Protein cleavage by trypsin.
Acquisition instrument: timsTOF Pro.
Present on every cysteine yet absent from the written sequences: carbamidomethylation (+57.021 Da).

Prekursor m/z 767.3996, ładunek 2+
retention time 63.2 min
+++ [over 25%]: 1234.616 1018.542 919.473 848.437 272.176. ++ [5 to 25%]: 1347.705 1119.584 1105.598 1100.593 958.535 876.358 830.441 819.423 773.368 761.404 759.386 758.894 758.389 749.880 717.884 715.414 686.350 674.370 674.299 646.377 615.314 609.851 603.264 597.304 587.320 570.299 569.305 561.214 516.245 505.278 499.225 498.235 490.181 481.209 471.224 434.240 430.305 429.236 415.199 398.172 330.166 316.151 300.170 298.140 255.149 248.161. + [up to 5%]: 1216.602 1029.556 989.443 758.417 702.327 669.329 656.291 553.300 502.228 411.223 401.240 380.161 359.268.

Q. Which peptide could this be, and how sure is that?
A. WLDTVASDSEAIVK
Confidence in the match: almost certain, 99%
Other candidates: none in contention

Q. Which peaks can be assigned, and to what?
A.
- a2, 272.176
- b2, 300.170
- internal LDT, 330.166
- y3, 359.268
- b3, 415.199
- y4, 430.305
- b4-18, 498.235
- b4, 516.245
- a5, 587.320
- b5-18, 597.304
- b5, 615.314
- y6, 646.377
- b6, 686.350
- precursor-18^2+, 758.389
- y7, 761.404
- y8, 848.437
- y9, 919.473
- y10, 1018.542
- y11, 1119.584
- y12-18, 1216.602
- y12, 1234.616
- y13, 1347.705
Another precursor seems to contribute: VSELFKDPIAWTK [z=2] - y2 248.161, b3 316.151, b4 429.236, y3 434.240, y4 505.278, y6 715.414, b7 819.423, y7 830.441, y8 958.535, b9 1029.556, b10 1100.593, y9 1105.598